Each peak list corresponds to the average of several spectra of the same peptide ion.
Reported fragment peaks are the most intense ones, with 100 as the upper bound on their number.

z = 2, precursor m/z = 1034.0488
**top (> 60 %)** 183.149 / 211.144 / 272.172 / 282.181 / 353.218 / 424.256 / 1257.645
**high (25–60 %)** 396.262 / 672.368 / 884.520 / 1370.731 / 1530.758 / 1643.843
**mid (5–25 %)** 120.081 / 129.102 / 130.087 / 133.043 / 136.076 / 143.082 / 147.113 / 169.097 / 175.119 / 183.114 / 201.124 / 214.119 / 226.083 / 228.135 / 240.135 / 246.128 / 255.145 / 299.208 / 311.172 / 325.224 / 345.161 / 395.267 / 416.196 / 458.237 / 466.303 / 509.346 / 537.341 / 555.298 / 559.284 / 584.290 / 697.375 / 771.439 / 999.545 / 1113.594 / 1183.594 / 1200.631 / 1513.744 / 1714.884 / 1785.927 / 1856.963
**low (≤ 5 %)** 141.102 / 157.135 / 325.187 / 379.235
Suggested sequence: PLAAALC(+57.02)LGSNDIVLTGEPR [near certain, 99%]
PTMs: carbamidomethylation on C7
Elemental formula: C89H151N25O29S
Matched intensity: 84%
Cleavages seen: 17 of 19
Protein: 3-phosphoshikimate 1-carboxyvinyltransferase (aroA, P0A6D3)
Position in protein: 101-120
Species: Escherichia coli
Fragment matches: immonium C(cam) at 133.04, internal-AA at 143.08, y1 at 175.12, a2 at 183.15, b2 at 211.14, internal-AAA at 214.12, y2-NH3 at 255.15, y2 at 272.17, b3 at 282.18, a4 at 325.22, internal-ALC(+57.02) at 345.16, b4 at 353.22, a5 at 396.26, internal-AALC(+57.02) at 416.20, b5 at 424.26, y4 at 458.24, a6 at 509.35, b6 at 537.34, y5 at 559.28, y6 at 672.37, b7 at 697.38, y7 at 771.44, y8 at 884.52, y9 at 999.55, y10 at 1113.59, y11 at 1200.63, y12 at 1257.65, y13 at 1370.73, y14-NH3 at 1513.74, y14 at 1530.76, y15 at 1643.84, y16 at 1714.88, y17 at 1785.93, y18 at 1856.96

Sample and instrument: The biological source of the sample is Escherichia coli. Which fragmentation method? HCD.